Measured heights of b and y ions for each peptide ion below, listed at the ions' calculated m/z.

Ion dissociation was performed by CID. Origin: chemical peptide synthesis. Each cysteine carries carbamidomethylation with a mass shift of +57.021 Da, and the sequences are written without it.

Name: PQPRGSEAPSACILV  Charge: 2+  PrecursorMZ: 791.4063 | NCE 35
226.119 1 <b2+> / 479.272 2 <b4+> / 504.285 4 <y4+> / 539.767 3 <b11++> / 575.322 2 <y5+>
619.783 32 <b12++> / 623.326 3 <b6+> / 662.354 19 <y6+> / 676.325 57 <b13++> / 678.851 13 <y13++>
732.867 100 <b14++> / 752.369 15 <b7+> / 759.407 24 <y7+> / 823.406 33 <b8+> / 830.444 6 <y8+>
920.458 2 <b9+> / 1007.490 3 <b10+> / 1078.528 14 <b11+> / 1238.558 3 <b12+> / 1351.642 4 <b13+>
1356.694 18 <y13+>

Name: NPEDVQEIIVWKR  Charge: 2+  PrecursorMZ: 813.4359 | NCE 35
456.173 23 <b4+> / 489.293 62 <y3+> / 555.241 23 <b5+> / 588.362 46 <y4+> / 643.367 15 <y10++>
683.299 15 <b6+> / 701.446 62 <y5+> / 707.888 62 <y11++> / 756.414 100 <y12++> / 925.426 23 <b8+>
943.572 46 <y7+> / 1038.510 23 <b9+> / 1071.631 62 <y8+> / 1137.579 31 <b10+> / 1170.699 38 <y9+>
1285.726 38 <y10+> / 1323.658 8 <b11+> / 1414.769 8 <y11+>

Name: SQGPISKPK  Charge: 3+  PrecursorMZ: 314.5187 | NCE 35
216.098 19 <b2+> / 230.150 1 <y4++> / 244.166 5 <y2+> / 286.692 1 <y5++> / 335.218 2 <y6++>
363.729 100 <y7++> / 370.172 2 <b4+> / 372.261 2 <y3+> / 398.222 2 <b8++> / 427.758 3 <y8++>
459.293 9 <y4+> / 572.377 2 <y5+>

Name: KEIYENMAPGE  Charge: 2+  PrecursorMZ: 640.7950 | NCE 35
205.082 1 <y2+> / 302.135 49 <y3+> / 371.229 2 <b3+> / 373.172 6 <y4+> / 504.212 1 <y5+>
534.292 3 <b4+> / 538.758 2 <b9++> / 567.268 2 <b10++> / 618.255 6 <y6+> / 663.335 4 <b5+>
747.298 2 <y7+> / 777.378 2 <b6+> / 908.418 10 <b7+> / 910.361 4 <y8+> / 979.455 100 <b8+>
1133.530 1 <b10+>

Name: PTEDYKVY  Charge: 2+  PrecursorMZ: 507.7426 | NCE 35
182.081 29 <y1+> / 199.108 23 <b2+> / 281.150 27 <y2+> / 328.150 6 <b3+> / 367.671 6 <b6++>
408.692 100 <y6++> / 409.245 6 <y3+> / 417.206 98 <b7++> / 443.177 59 <b4+> / 459.216 4 <y7++>
572.308 46 <y4+> / 606.241 23 <b5+> / 687.335 19 <y5+> / 734.336 58 <b6+> / 816.377 64 <y6+>
833.404 39 <b7+> / 917.425 29 <y7+>

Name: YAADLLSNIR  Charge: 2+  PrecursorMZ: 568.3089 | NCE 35
175.119 2 <y1+> / 235.108 29 <b2+> / 288.203 9 <y2+> / 306.145 9 <b3+> / 402.246 20 <y3+>
421.172 20 <b4+> / 451.259 6 <y8++> / 486.777 2 <y9++> / 489.278 100 <y4+> / 534.256 40 <b5+>
602.362 91 <y5+> / 647.340 44 <b6+> / 715.446 32 <y6+> / 734.372 8 <b7+> / 830.473 37 <y7+>
848.415 5 <b8+> / 901.510 77 <y8+> / 961.499 7 <b9+> / 972.547 5 <y9+>

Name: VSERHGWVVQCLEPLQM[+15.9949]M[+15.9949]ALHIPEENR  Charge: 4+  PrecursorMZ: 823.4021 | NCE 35
274.127 1 <y4++> / 289.162 3 <y2+> / 379.196 1 <y6++> / 409.205 2 <y10+++> / 418.204 3 <y3+>
426.709 7 <b7++> / 447.725 2 <y7++> / 458.216 2 <y11+++> / 472.251 3 <b4+> / 476.243 24 <b8++>
504.267 1 <y8++> / 525.778 21 <b9++> / 538.597 2 <y13+++> / 539.786 2 <y9++> / 559.944 1 <b14+++>
570.948 18 <y14+++> / 589.807 28 <b10++> / 597.638 1 <b15+++> / 609.310 4 <b5+> / 613.303 3 <y10++>
613.962 4 <y15+++> / 640.325 2 <b16+++> / 644.300 30 <y5+> / 651.657 3 <y16+++> / 666.332 6 <b6+>
669.822 25 <b11++> / 686.821 7 <y11++> / 689.336 4 <b17+++> / 705.001 7 <y17+++> / 726.364 28 <b12++>
738.348 5 <b18+++> / 747.687 11 <y18+++> / 750.850 5 <y12++> / 757.384 13 <y6+> / 762.027 7 <b19+++>
780.710 14 <y19+++> / 790.886 100 <b13++> / 799.722 11 <b20+++> / 807.392 74 <y13++> / 813.732 4 <y20+++>
839.412 3 <b14++> / 845.408 10 <b21+++> / 852.411 9 <b7+> / 855.919 88 <y14++> / 875.759 6 <y21+++>
894.443 8 <y7+> / 895.954 6 <b15++> / 915.454 4 <b23+++> / 920.440 32 <y15++> / 940.452 7 <y23+++>
951.480 15 <b8+> / 958.468 3 <b24+++> / 959.983 5 <b16++> / 976.982 31 <y16++> / 992.486 4 <y24+++>
1001.482 5 <b25+++> / 1007.527 9 <y8+> / 1033.501 7 <b17++> / 1035.500 5 <y25+++> / 1039.497 3 <b26+++>
1050.548 16 <b9+> / 1056.997 45 <y17++> / 1064.511 4 <y26+++> / 1078.564 4 <y9+> / 1107.019 2 <b18++>
1121.027 19 <y18++> / 1142.537 4 <b19++> / 1170.561 12 <y19++> / 1178.607 6 <b10+> / 1199.079 3 <b20++>
1220.095 2 <y20++> / 1267.609 1 <b21++> / 1338.637 2 <b11+> / 1580.764 3 <b13+>

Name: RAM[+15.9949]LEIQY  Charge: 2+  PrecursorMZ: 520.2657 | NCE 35
182.081 40 <y1+> / 309.157 5 <b5++> / 310.140 19 <y2+> / 365.699 41 <b6++> / 375.181 4 <b3+>
423.224 13 <y3+> / 429.729 53 <b7++> / 488.265 9 <b4+> / 552.266 2 <y4+> / 617.308 51 <b5+>
665.350 2 <y5+> / 730.392 50 <b6+> / 858.450 100 <b7+>

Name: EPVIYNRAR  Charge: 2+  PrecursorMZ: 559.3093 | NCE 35
175.119 2 <y1+> / 246.156 1 <y2+> / 396.727 2 <y6++> / 402.257 2 <y3+> / 446.262 2 <y7++>
494.788 100 <y8++> / 516.300 1 <y4+> / 679.363 4 <y5+> / 792.448 2 <y6+> / 943.500 3 <b8+>

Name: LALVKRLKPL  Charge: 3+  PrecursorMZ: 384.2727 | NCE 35
185.128 7 <b2+> / 229.155 3 <y2+> / 341.242 3 <b6++> / 427.303 10 <y7++> / 461.832 1 <b8++>
483.845 100 <y8++> / 510.358 2 <b9++> / 519.363 66 <y9++>